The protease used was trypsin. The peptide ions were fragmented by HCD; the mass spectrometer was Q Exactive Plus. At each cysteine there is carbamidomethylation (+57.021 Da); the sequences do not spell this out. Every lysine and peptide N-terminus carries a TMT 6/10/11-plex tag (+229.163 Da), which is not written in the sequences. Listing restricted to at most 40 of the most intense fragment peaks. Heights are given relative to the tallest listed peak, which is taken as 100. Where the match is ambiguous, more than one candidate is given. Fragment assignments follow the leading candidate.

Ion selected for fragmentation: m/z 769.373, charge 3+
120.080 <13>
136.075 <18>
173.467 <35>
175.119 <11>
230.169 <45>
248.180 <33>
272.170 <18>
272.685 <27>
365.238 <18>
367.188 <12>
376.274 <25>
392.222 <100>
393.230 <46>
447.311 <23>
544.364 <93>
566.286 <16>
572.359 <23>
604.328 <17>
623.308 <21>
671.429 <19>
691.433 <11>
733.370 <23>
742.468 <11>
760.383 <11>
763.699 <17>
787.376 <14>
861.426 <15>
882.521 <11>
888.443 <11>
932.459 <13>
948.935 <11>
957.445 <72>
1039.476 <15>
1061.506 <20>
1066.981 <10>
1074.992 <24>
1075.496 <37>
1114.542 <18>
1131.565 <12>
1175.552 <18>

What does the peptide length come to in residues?
16 residues.

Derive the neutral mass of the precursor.
By the relation M = (m/z − 1.00728) × 3, M is 2305.097 Da.

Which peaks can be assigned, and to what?
175.12: y1; 272.17: y2; 1131.57: y8; 566.29: y8++; 623.31: y9++; 787.38: y12++; 957.45: y15++; 393.23: b1; 604.33: b3; 733.37: b4; 861.43: b5; 932.46: b6; 1061.51: b7; 1175.55: b8; 760.38: y5-NH3; 888.44: y6-NH3; 1114.54: y8-NH3; 948.94: y15-NH3++; 365.24: a1; 763.70: precursor-NH3+++; 136.08: immonium Y; 230.17: cleaved tag

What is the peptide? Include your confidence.
YPNEQAENPEQWYRPR (confidence 99%)

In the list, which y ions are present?
y1, y2, y8, y9, y12 and y15.

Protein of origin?
RNA splicing factor PRP9-like protein (CTHT_0027610, G0S767, Chaetomium thermophilum), residues 96 to 111.

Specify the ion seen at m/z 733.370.
m/z 733.370 represents b4, namely the first 4 residues (YPNE), charge 1+.

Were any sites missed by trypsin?
There are none.